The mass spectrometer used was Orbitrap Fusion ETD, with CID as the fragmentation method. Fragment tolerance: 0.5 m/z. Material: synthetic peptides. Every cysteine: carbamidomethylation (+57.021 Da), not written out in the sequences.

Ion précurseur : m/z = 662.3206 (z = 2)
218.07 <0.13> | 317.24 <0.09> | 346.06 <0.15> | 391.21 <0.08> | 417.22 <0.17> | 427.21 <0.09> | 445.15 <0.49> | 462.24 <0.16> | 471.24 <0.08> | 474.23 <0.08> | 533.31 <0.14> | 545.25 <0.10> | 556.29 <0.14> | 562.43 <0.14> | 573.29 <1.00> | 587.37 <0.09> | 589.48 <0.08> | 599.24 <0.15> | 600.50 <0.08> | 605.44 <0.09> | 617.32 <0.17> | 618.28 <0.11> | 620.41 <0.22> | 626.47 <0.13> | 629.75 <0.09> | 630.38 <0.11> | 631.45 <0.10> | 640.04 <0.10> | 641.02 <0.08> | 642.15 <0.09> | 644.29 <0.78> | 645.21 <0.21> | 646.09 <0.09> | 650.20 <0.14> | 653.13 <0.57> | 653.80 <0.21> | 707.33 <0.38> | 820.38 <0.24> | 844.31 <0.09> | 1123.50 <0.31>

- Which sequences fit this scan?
  TVSSEISSAAESR
Confidence: 99%

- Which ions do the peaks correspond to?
  - 391.21: y3
- 462.24: y4
- 533.31: y5
- 562.43: y11^2
- 589.48: a6
- 599.24: b6-18
- 617.32: b6
- 620.41: y6
- 653.13: parent-18^2
- 707.33: y7
- 820.38: y8
- 844.31: b9-18
- 1123.50: y11

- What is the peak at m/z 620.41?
  The ion y6 accounts for m/z 620.41: the last 6 residues (SAAESR), charge 1+.

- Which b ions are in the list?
  b6.

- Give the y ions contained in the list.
  y3, y4, y5, y6, y7, y8 and y11.